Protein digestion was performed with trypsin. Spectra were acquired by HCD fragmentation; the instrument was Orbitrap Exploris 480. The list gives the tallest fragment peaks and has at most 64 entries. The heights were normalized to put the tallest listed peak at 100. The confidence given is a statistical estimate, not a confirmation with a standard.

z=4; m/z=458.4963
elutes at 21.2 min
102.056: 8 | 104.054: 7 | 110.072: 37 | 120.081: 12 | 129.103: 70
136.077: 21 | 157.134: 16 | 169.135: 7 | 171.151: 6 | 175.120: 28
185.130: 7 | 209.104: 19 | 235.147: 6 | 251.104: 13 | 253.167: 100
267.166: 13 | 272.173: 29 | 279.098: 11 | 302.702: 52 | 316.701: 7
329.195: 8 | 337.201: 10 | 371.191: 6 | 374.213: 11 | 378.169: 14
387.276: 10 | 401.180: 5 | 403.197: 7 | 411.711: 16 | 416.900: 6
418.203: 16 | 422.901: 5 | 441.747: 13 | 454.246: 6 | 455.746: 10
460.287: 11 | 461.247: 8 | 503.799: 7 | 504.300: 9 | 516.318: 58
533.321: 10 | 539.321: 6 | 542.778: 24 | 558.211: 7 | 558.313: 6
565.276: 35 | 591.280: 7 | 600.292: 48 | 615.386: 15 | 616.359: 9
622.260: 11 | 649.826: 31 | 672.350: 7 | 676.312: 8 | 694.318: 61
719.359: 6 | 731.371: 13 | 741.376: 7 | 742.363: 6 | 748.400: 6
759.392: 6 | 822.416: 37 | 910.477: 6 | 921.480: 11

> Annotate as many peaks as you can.
m/z 175.12: y1
m/z 418.20: y3
m/z 565.28: y4
m/z 694.32: y5
m/z 822.42: y6
m/z 411.71: y6(2+)
m/z 921.48: y7
m/z 461.25: y7(2+)
m/z 542.78: y8(2+)
m/z 600.29: y9(2+)
m/z 649.83: y10(2+)
m/z 209.10: b2
m/z 337.20: b3
m/z 533.32: b5
m/z 267.17: b5(2+)
m/z 316.70: b6(2+)
m/z 374.21: b7(2+)
m/z 910.48: b8
m/z 455.75: b8(2+)
m/z 422.90: b11(3+)
m/z 401.18: y3-NH3
m/z 676.31: y5-H2O
m/z 403.20: y6-NH3(2+)
m/z 591.28: y9-H2O(2+)
m/z 251.10: internal-DY-CO
m/z 279.10: internal-DY
m/z 378.17: internal-VDY
m/z 102.06: immonium E
m/z 110.07: immonium H
m/z 120.08: immonium F
m/z 136.08: immonium Y

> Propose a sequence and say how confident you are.
HAKPVVDYVKEFNER
Estimated confidence: 0.99
Probably mixed in: KLGMQNSVELVR (3+), giving y3 387.28, y4 516.32, b5 558.31, y5 615.39, b6 672.35